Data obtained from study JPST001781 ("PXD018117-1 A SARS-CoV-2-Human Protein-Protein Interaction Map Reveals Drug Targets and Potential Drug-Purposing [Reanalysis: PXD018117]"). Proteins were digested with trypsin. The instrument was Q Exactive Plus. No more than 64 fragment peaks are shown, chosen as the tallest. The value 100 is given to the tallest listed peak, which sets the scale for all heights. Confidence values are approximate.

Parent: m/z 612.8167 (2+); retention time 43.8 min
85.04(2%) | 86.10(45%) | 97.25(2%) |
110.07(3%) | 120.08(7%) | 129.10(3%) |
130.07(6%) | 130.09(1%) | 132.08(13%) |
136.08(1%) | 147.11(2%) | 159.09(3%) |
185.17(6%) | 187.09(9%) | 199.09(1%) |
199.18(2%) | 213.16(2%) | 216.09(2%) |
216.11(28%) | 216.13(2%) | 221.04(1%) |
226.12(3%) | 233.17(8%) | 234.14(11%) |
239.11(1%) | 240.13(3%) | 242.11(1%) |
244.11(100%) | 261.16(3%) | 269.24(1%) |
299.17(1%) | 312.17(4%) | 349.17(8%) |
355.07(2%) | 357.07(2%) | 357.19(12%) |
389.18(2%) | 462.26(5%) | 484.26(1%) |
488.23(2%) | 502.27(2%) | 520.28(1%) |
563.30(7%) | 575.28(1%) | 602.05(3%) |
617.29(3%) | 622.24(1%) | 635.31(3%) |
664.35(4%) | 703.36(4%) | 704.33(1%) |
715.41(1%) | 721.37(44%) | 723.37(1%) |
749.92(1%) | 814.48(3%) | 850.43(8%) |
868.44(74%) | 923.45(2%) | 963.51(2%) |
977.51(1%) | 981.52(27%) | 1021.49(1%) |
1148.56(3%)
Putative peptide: GWIFGTTLDSK (confident)
Modified residues: none
Chemical formula: C57H85N13O17
Calculated monoisotopic mass: 1223.6186 Da
Error: +0.2 ppm
Explained intensity: 80%
Bonds covered: 9 of 10
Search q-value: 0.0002
Precursor neutral mass: 1223.619 Da
Stretches of unproven order: G1-W2
Matched peaks: 86.10: imm L/I, 120.08: imm F, 129.10: y1-H2O, 130.09: y1-NH3, 147.11: y1, 159.09: imm W, 216.11: a2, 216.13: y2-H2O, 233.17: internal IF-CO, 234.14: y2, 244.11: b2, 261.16: internal IF, 349.17: y3, 357.19: b3, 462.26: y4, 563.30: y5, 664.35: y6, 703.36: y7-H2O, 721.37: y7, 850.43: y8-H2O, 868.44: y8, 963.51: y9-H2O, 981.52: y9